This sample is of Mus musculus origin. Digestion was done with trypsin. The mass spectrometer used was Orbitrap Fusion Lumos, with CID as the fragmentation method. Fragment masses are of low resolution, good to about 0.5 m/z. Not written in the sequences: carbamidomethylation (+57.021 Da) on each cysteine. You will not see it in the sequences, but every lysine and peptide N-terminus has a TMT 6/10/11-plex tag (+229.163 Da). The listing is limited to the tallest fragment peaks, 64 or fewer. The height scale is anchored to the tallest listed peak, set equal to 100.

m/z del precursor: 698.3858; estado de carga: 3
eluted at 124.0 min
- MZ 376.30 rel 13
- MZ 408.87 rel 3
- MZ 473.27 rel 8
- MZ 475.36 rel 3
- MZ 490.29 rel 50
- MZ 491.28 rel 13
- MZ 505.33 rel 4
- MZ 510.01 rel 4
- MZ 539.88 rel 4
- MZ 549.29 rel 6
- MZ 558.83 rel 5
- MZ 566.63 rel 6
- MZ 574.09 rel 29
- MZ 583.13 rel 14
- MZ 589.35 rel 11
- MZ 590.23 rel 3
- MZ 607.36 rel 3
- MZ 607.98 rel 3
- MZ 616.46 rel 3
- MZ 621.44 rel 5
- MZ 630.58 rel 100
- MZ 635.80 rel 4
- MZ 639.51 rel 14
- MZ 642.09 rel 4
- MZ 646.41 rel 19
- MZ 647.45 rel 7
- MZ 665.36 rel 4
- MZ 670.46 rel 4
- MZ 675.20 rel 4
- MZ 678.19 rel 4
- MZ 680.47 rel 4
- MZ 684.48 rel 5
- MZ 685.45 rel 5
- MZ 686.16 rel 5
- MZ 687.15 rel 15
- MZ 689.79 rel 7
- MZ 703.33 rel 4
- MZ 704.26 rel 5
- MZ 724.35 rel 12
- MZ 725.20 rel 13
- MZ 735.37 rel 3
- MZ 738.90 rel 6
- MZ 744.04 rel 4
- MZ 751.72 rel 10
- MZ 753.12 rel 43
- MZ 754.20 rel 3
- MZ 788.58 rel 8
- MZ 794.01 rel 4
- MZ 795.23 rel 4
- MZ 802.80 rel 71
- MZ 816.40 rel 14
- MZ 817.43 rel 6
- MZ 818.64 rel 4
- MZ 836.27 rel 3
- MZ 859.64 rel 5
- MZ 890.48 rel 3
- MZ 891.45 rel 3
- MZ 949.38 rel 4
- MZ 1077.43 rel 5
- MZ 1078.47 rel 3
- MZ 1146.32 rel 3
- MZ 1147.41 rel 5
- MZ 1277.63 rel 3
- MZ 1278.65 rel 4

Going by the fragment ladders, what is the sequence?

Taking the precursor at m/z 698.3858 with its charge of 3+, we get a neutral mass of 2092.136 Da.

Reading the y ions from the C-terminus, with water plus a proton (19.018) as the start:
y1 376.30: +357.28 = K(+229.16)
y2 490.29: +113.99 = N
y3 589.35: +99.06 = V
y4 646.41: +57.06 = G
y5 703.33: +56.92 = G
y6 816.40: +113.07 = L/I
From the final y ion to the full peptide (MH+): 1276.74 = a gap (residues unknown)

Reading the b ions from the N-terminus, with a proton (1.007) as the start:
b(n) 735.37: +734.36 = a gap (residues unknown)
b(n) 836.27: +100.90 = T
b(n) 949.38: +113.11 = L/I
b(n) 1077.43: +128.05 = Q
b(n) 1277.63: +200.20 = tentatively A + E, or L/I + S, or T + V, order unknown

That gives [734.36]TLQ[200.20]LGGVNK; these steps do not settle the rest. L = Leu or Ile.

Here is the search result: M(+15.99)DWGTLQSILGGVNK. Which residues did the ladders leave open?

The gap of 734.36 is (+229.16)-M(+15.99)DWG, calculated 734.326.
The gap of 200.20 is SI, calculated 200.116.
The peptide's calculated mass is 2092.139 Da.

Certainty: very high, 99%
Assigned peaks: 376.30: y1, 473.27: y2-NH3, 490.29: y2, 491.28: y2 M+1, 583.13: b8++, 589.35: y3, 590.23: y3 M+1, 630.58: b9-H2O++, 639.51: b9++, 646.41: y4, 647.45: y4 M+1, 703.33: y5, 724.35: b11++, 735.37: b4, 753.12: b12++, 802.80: b13++, 816.40: y6, 817.43: y6 M+1, 836.27: b5, 949.38: b6, 1077.43: b7, 1078.47: b7 M+1, 1277.63: b9